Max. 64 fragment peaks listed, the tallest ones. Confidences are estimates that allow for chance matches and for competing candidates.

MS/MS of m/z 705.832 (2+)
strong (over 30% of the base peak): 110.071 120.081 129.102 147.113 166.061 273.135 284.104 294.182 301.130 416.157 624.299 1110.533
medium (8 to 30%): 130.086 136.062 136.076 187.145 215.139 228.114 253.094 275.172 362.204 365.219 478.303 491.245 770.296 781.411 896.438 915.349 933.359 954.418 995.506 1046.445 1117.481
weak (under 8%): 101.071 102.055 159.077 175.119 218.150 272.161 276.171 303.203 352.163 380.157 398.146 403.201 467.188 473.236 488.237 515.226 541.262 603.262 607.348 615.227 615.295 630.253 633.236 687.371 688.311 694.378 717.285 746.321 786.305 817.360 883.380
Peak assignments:
| m/z | ion |
|---|---|
| 147.113 | y1 |
| 294.182 | y2 |
| 365.219 | y3 |
| 478.303 | y4 |
| 607.348 | y5 |
| 694.378 | y6 |
| 781.411 | y7 |
| 896.438 | y8 |
| 995.506 | y9 |
| 1110.533 | y10 |
| 624.299 | y11++ |
| 301.130 | b2 |
| 416.157 | b3 |
| 515.226 | b4 |
| 630.253 | b5 |
| 717.285 | b6 |
| 933.359 | b8 |
| 467.188 | b8++ |
| 1046.445 | b9 |
| 1117.481 | b10 |
| 129.102 | y1-H2O |
| 130.086 | y1-NH3 |
| 276.171 | y2-H2O |
| 615.295 | y11-H2O++ |
| 398.146 | b3-H2O |
| 786.305 | b7-H2O |
| 915.349 | b8-H2O |
| 273.135 | a2 |
| 253.094 | int. HD |
| 352.163 | int. HDV |
| 102.055 | imm. E |
| 110.071 | imm. H |
| 120.081 | imm. F |
| 136.076 | imm. Y |
Rank 1: YHDVDSSELAFK
Estimated confidence: 99%
Modifications: none | Theoretical neutral mass: 1409.6463 Da | Share of listed intensity explained: 72% | Peptide ends: one end was not made by the enzyme

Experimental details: The peptides come from proteins digested with trypsin. Fragmented by HCD.